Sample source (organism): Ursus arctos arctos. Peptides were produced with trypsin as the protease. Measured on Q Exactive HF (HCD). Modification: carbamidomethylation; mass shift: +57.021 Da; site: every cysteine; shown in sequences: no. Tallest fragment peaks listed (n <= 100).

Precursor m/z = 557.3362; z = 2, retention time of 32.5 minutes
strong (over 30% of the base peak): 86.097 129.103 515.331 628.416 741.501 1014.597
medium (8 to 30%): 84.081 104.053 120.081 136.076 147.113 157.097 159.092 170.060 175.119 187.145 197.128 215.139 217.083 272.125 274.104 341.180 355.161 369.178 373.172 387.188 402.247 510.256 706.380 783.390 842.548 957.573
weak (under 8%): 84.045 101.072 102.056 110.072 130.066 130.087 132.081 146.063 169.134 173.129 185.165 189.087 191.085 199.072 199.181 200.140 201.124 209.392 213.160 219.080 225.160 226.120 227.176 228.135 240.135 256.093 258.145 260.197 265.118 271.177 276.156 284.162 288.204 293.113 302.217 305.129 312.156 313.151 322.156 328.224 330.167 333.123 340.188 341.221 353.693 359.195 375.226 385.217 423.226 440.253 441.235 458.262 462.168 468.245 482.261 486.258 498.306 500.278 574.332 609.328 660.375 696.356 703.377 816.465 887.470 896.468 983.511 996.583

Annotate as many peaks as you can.
y1 +R 175.119, y2 +L 288.204, y3 +N 402.247, y4 +L 515.331, y5 +I 628.416, y6 +L 741.501, y7 +T 842.548, y8 +D 957.573, y9 +G 1014.597, b2 +VG 157.097, b3 +D 272.125, b4 +T 373.172, b5 +L 486.258, y2-NH3 271.177, y3-NH3 385.217, y4-NH3 498.306, y9-H2O 996.583, b4-H2O 355.161, b5-H2O 468.245, a2 129.103, a5 458.262, int. TL-CO 187.145, int. DT-CO 189.087, int. TL-H2O 197.128, int. DT-H2O 199.072, int. LI-CO 199.181, int. LN-CO 200.140, int. TL 215.139, int. DT 217.083, int. LI 227.176, int. LN 228.135, int. GDT-H2O 256.093, int. GDT 274.104, int. DTL-H2O 312.156, int. TLI 328.224, int. DTL 330.167, int. ILN 341.221, int. GDTL 387.188, imm L/I 86.097

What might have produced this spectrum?
VGDTLILNLR - very strong
Further peaks fit a co-eluting peptide: MSISGTYDLK/2 at m/z 557.78, with y1 147.113, b2 219.080, y2 260.197, y3 375.226, y6 696.356, y7 783.390, y8 896.468, y9 983.511